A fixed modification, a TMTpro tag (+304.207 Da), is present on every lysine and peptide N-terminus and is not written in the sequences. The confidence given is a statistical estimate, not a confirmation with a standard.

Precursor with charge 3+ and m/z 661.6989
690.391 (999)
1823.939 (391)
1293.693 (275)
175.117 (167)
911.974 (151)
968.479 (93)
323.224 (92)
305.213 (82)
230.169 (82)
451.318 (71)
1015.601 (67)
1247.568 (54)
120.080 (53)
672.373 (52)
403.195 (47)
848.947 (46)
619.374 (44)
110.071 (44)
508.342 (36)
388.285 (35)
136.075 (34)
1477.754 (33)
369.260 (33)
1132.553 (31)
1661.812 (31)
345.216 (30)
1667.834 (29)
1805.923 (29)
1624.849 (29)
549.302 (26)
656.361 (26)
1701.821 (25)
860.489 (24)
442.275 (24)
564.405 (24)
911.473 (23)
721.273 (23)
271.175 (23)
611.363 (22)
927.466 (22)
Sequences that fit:
1. KYDYDPSFAIR (prob. 0.99)
Mods: only the fixed ones
Chemical formula: C80[13C]14H141N17[15N]4O25
Mass error: -0.5 ppm
Backbone bonds with an ion: 6 of 10
Observed mass: 1982.075 Da
Fragment annotation: {"imm. F": 120.080, "imm. Y": 136.075, "y1": 175.117, "y2-NH3": 271.175, "whole tag": 305.213, "b1++": 369.260, "int. PSFA": 403.195, "b2-NH3++": 442.275, "y6-H2O": 672.373, "y6": 690.391, "y8": 968.479, "b3": 1015.601, "b5": 1293.693, "b7": 1477.754, "b8": 1624.849}

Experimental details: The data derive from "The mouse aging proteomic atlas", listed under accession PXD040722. The sample comes from Mus musculus. Sample details: strain: C57BL/6J; genotype: wild type; mixed in run: ages 6, 15, 24 and 30 months. The proteins were cleaved with trypsin. Instrument: Orbitrap Fusion Lumos.